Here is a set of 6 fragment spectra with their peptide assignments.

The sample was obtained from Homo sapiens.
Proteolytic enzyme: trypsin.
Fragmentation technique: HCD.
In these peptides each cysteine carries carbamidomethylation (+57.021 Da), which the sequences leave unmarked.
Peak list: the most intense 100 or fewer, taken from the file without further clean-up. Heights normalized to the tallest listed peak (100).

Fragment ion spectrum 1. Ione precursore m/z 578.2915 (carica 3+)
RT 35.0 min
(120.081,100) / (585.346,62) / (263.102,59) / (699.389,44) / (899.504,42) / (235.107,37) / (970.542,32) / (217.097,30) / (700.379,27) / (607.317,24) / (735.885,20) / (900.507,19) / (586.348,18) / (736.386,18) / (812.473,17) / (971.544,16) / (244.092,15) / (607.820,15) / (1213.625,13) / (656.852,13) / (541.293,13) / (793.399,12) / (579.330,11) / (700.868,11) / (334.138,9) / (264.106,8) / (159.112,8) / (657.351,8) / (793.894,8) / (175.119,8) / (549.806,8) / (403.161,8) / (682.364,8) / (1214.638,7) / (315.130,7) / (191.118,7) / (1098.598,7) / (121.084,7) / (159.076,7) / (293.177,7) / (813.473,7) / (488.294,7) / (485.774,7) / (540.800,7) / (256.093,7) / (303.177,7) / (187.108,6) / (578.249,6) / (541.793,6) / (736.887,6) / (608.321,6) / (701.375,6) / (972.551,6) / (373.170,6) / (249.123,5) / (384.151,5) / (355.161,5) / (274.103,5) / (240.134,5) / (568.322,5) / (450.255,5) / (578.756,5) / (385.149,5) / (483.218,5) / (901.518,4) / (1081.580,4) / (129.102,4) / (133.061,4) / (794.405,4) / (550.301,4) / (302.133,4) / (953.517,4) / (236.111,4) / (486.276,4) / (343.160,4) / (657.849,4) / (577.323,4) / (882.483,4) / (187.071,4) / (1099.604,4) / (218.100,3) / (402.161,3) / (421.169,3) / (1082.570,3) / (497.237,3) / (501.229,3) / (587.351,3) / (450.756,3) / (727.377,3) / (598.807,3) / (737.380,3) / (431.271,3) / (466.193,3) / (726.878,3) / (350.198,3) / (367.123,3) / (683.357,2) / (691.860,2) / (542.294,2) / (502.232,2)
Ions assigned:
* 120.08 = Imm-F
* 585.35 = y5
* 263.10 = b2
* 699.39 = y6
* 899.50 = y8
* 235.11 = a2
* 970.54 = y9
* 607.32 = y11(2+)
* 735.89 = y14(2+)
* 900.51 = y8 13C
* 586.35 = y5 13C
* 736.39 = y14(2+) 13C
* 812.47 = y7
* 971.54 = y9 13C
* 244.09 = internal-DQ
* 607.82 = y11(2+) 13C
* 1213.63 = y11
* 656.85 = y12(2+)
* 541.29 = y10-17(2+)
* 793.40 = y15(2+)
* 334.14 = b3
* 264.11 = b2 13C
* 159.11 = internal-SV-28
* 657.35 = y12(2+) 13C
* 793.89 = y15(2+) 13C
* 175.12 = y1
* 549.81 = y10(2+)
* 403.16 = b4-18
* 682.36 = y6-17
* 1214.64 = y11 13C
* 315.13 = internal-DQA
* 1098.60 = y10
* 121.08 = Imm-F 13C
* 159.08 = internal-AS
* 293.18 = y5(2+)
* 813.47 = y7 13C
* 488.29 = y4
* 485.77 = y9(2+)
* 540.80 = y10-18(2+)
* 256.09 = internal-DAS-18
* 303.18 = y2
* 187.11 = internal-SV
* 541.79 = y10-17(2+) 13C
* 736.89 = y14(2+) 13C2
* 608.32 = y11(2+) 13C2
* 972.55 = y9 13C2
* 373.17 = internal-DASV
* 274.10 = internal-DAS
* 568.32 = y5-17
* 450.26 = y8(2+)
* 901.52 = y8 13C2
* 1081.58 = y10-17
* 302.13 = internal-SVD
* 953.52 = y9-17
* 236.11 = a2 13C
* 486.28 = y9(2+) 13C
* 343.16 = internal-VDQ
* 657.85 = y12(2+) 13C2
* 882.48 = y8-17
* 187.07 = internal-DA
* 1099.60 = y10 13C
* 402.16 = internal-DQAS
* 421.17 = b4
* 587.35 = y5 13C2
* 450.76 = y8(2+) 13C
* 727.38 = y14-17(2+)
* 598.81 = y11-17(2+)
* 431.27 = y3
* 726.88 = y14-18(2+)
* 350.20 = y6(2+)
* 691.86 = y13-17(2+)
* 542.29 = y10-17(2+) 13C2
Suggested sequence: FDASVDQASINPGKQR (near certain)
Modifications: none
Error: -0.8 ppm
Intensity explained: 83%
Backbone bonds with an ion: 15 of 15

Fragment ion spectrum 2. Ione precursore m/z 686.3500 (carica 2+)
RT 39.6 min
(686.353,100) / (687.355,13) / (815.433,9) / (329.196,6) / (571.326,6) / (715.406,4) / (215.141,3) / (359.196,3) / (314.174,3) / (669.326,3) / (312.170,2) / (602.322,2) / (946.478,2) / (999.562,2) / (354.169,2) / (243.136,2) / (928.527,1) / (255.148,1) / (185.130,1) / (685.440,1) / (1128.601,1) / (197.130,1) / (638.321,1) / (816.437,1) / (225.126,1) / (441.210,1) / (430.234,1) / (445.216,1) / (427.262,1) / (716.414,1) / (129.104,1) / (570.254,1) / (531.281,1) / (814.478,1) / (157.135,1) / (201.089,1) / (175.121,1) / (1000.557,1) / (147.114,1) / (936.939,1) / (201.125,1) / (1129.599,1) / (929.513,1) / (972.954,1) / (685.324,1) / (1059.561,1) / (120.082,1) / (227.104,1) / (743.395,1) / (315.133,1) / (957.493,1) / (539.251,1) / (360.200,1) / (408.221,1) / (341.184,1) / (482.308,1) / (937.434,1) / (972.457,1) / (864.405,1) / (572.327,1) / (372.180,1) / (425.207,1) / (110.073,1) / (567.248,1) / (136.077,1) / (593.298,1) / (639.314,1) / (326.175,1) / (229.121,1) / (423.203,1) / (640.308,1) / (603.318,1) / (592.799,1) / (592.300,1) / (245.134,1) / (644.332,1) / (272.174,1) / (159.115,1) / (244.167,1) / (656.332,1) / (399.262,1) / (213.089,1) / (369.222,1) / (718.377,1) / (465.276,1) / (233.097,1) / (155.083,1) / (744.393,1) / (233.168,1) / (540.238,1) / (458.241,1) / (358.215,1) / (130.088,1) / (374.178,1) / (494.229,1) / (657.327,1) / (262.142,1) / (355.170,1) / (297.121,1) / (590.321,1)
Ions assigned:
* 715.41 = y7
* 215.14 = a2
* 359.20 = y3
* 314.17 = internal-LEA
* 602.32 = y6
* 999.56 = y10
* 354.17 = b3-18
* 243.14 = b2
* 928.53 = y9
* 1128.60 = y11
* 638.32 = b6-18
* 225.13 = b2-18
* 430.23 = y4
* 716.41 = y7 13C
* 129.10 = y1-18
* 531.28 = y5
* 814.48 = y8
* 1000.56 = y10 13C
* 147.11 = y1
* 1129.60 = y11 13C
* 315.13 = internal-EAN
* 539.25 = b5-18
* 360.20 = y3 13C
* 341.18 = y3-18
* 372.18 = b3
* 425.21 = b4-18
* 656.33 = b6
* 540.24 = b5-17
* 130.09 = y1-17
* 262.14 = y2
* 355.17 = b3-18 13C
* 297.12 = internal-EAN-18
Suggested sequence: ELEANVLATAPDK selected as M+1 (very likely)
Modifications: none
Intensity explained: 17%
Backbone bonds with an ion: 11 of 12

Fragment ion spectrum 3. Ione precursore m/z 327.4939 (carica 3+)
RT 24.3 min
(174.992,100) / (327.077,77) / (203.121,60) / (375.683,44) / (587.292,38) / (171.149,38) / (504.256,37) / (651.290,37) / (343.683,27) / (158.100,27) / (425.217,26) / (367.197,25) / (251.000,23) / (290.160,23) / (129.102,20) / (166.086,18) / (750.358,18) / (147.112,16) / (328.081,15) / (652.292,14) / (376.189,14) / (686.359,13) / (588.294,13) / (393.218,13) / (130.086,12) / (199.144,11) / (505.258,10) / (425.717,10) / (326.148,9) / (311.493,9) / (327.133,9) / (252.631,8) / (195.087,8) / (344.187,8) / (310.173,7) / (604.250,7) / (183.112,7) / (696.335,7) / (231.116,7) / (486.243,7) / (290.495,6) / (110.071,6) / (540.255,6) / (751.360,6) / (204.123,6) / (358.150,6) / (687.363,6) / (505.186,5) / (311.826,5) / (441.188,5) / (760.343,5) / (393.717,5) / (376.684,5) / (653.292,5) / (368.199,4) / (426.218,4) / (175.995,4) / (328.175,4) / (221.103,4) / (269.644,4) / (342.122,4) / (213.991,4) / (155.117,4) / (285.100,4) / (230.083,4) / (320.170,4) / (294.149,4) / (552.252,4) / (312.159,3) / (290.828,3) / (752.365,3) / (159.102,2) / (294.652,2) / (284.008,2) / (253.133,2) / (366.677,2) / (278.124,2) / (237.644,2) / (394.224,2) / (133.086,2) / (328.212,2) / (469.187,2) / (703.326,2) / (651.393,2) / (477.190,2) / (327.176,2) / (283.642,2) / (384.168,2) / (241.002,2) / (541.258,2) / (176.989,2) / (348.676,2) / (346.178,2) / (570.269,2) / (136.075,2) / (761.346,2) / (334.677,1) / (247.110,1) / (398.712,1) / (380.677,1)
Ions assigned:
* 203.12 = a2
* 375.68 = y6(2+)
* 587.29 = y5-64
* 504.26 = y4
* 651.29 = y5
* 343.68 = y6-64(2+)
* 425.22 = y7(2+)
* 367.20 = y3
* 129.10 = y1-18
* 750.36 = y6
* 147.11 = y1
* 652.29 = y5 13C
* 686.36 = y6-64
* 588.29 = y5-64 13C
* 393.22 = y7-64(2+)
* 130.09 = y1-17
* 505.26 = y4 13C
* 425.72 = y7(2+) 13C
* 252.63 = y4(2+)
* 344.19 = y6-64(2+) 13C
* 310.17 = y2
* 231.12 = b2
* 486.24 = y4-18
* 110.07 = Imm-H
* 751.36 = y6 13C
* 204.12 = a2 13C
* 358.15 = internal-HGY
* 687.36 = y6-64 13C
* 505.19 = internal-M[Oxidation]HGY
* 441.19 = internal-VM[Oxidation]HG
* 393.72 = y7-64(2+) 13C
* 653.29 = y5 13C2
* 368.20 = y3 13C
* 426.22 = y7(2+) 13C2
* 342.12 = internal-M[Oxidation]HG
* 752.37 = y6 13C2
* 253.13 = y4(2+) 13C
* 384.17 = internal-VM[Oxidation]H
* 346.18 = internal-VVM[Oxidation]
* 136.08 = Imm-Y
Suggested sequence: MVVM[Oxidation]HGYK (near certain)
Modifications: oxidation on M4
Error: -2.1 ppm
Intensity explained: 51%
Backbone bonds with an ion: 7 of 7

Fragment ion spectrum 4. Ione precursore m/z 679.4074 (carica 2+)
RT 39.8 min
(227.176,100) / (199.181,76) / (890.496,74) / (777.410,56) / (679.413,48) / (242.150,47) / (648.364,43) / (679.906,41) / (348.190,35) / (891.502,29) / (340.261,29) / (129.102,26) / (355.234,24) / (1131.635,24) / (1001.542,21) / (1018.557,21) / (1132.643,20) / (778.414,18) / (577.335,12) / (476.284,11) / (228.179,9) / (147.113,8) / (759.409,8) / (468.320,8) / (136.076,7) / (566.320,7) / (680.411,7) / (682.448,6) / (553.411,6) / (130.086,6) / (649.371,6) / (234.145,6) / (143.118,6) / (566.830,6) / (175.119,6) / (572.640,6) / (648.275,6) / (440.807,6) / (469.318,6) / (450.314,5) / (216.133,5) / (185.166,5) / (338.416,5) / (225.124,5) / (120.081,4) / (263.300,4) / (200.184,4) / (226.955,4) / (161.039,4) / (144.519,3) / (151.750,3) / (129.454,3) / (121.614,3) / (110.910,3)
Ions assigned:
* 227.18 = b2
* 199.18 = a2
* 890.50 = y8
* 777.41 = y7
* 242.15 = internal-LQ
* 648.36 = y6
* 348.19 = y3
* 891.50 = y8 13C
* 340.26 = b3
* 129.10 = y1-18
* 355.23 = internal-LLQ
* 1131.64 = y10
* 1001.54 = y9-17
* 1018.56 = y9
* 1132.64 = y10 13C
* 778.41 = y7 13C
* 577.34 = y5
* 476.28 = y4
* 228.18 = b2 13C
* 147.11 = y1
* 759.41 = y7-18
* 468.32 = b4
* 566.32 = y10(2+)
* 130.09 = y1-17
* 649.37 = y6 13C
* 234.15 = y2
* 450.31 = b4-18
* 216.13 = y2-18
* 200.18 = a2 13C
Suggested sequence: LLLQLEATKNSK (near certain)
Modifications: none
Error: +1.9 ppm
Intensity explained: 79%
Backbone bonds with an ion: 10 of 11

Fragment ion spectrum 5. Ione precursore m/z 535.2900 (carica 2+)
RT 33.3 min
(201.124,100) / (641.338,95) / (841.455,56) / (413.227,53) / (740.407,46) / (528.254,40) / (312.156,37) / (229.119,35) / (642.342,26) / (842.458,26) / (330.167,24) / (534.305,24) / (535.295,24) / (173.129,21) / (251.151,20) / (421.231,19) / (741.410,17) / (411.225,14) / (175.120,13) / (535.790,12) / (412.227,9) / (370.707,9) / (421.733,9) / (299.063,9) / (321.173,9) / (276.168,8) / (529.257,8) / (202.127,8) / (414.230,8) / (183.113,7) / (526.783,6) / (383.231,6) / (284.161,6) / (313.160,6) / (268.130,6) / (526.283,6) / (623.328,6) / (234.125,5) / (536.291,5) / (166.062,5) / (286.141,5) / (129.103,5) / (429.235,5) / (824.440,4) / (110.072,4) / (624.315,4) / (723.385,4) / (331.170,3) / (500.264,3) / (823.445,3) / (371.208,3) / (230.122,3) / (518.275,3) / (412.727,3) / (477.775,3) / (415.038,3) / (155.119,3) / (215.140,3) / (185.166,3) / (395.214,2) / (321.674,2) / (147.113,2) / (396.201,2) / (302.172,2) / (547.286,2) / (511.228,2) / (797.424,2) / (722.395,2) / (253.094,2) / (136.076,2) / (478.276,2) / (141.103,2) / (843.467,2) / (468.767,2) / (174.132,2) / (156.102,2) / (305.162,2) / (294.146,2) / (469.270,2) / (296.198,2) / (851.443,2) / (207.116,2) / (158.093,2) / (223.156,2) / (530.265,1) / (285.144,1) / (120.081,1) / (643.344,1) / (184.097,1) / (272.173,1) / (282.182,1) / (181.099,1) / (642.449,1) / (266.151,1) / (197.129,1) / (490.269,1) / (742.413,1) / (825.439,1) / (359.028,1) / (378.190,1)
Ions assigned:
* 201.12 = a2
* 641.34 = y5
* 841.46 = y7
* 413.23 = y3
* 740.41 = y6
* 528.25 = y4
* 312.16 = b3-18
* 229.12 = b2
* 642.34 = y5 13C
* 842.46 = y7 13C
* 330.17 = b3
* 421.23 = y7(2+)
* 741.41 = y6 13C
* 411.23 = b4-18
* 175.12 = y1
* 370.71 = y6(2+)
* 421.73 = y7(2+) 13C
* 321.17 = y5(2+)
* 276.17 = y2
* 529.26 = y4 13C
* 202.13 = a2 13C
* 414.23 = y3 13C
* 526.78 = precursor-18(2+) 13C
* 313.16 = b3-18 13C
* 526.28 = precursor-18(2+)
* 623.33 = y5-18
* 429.24 = b4
* 110.07 = Imm-H
* 624.32 = y5-17
* 723.39 = y6-17
* 331.17 = b3 13C
* 823.45 = y7-18
* 371.21 = y6(2+) 13C
* 230.12 = b2 13C
* 477.78 = y8(2+)
* 215.14 = internal-LT
* 395.21 = y3-18
* 321.67 = y5(2+) 13C
* 396.20 = y3-17
* 302.17 = a3
* 511.23 = y4-17
* 722.40 = y6-18
* 253.09 = internal-DH
* 478.28 = y8(2+) 13C
* 843.47 = y7 13C2
* 468.77 = y8-18(2+)
* 469.27 = y8-18(2+) 13C
* 158.09 = y1-17
* 530.27 = y4 13C2
* 643.34 = y5 13C2
* 197.13 = internal-LT-18
* 742.41 = y6 13C2
Suggested sequence: DLTVLDHTR (near certain)
Modifications: none
Error: +8.5 ppm
Intensity explained: 77%
Backbone bonds with an ion: 8 of 8

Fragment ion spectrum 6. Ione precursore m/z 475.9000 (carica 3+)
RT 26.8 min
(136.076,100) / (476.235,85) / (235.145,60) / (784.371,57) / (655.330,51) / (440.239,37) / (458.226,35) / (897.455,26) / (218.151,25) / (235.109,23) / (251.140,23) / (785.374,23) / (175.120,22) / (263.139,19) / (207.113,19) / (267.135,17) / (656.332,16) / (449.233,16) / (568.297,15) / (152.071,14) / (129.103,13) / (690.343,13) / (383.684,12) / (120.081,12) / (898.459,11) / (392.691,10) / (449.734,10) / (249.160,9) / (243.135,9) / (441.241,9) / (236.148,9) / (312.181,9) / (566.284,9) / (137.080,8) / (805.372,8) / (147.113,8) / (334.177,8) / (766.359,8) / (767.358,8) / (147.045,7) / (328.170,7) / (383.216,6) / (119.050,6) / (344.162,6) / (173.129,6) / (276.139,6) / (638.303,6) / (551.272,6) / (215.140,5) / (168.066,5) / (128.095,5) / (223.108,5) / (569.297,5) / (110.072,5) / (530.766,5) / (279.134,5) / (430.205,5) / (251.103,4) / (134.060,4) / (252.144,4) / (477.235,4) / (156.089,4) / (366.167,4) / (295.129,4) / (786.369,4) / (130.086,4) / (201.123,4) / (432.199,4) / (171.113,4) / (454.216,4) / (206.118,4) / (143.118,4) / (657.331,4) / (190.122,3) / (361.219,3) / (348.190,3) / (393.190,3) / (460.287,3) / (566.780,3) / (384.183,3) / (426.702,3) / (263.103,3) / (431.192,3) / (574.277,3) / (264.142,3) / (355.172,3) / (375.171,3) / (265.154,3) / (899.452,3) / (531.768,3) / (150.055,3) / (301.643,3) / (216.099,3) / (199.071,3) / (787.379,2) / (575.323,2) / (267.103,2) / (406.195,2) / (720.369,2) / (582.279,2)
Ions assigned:
* 136.08 = Imm-Y
* 440.24 = y4
* 458.23 = y8(2+)
* 897.46 = y8-18
* 175.12 = y1
* 898.46 = y8-18 13C
* 249.16 = a2
* 441.24 = y4 13C
* 312.18 = y2
* 566.28 = y10-18(2+)
* 137.08 = Imm-Y 13C
* 383.22 = y3
* 110.07 = Imm-H
* 348.19 = b3
* 566.78 = y10-18(2+) 13C
Suggested sequence: YLAYMESKGAHR (very likely)
Modifications: none
Error: -6.2 ppm
Intensity explained: 26%
Backbone bonds with an ion: 6 of 11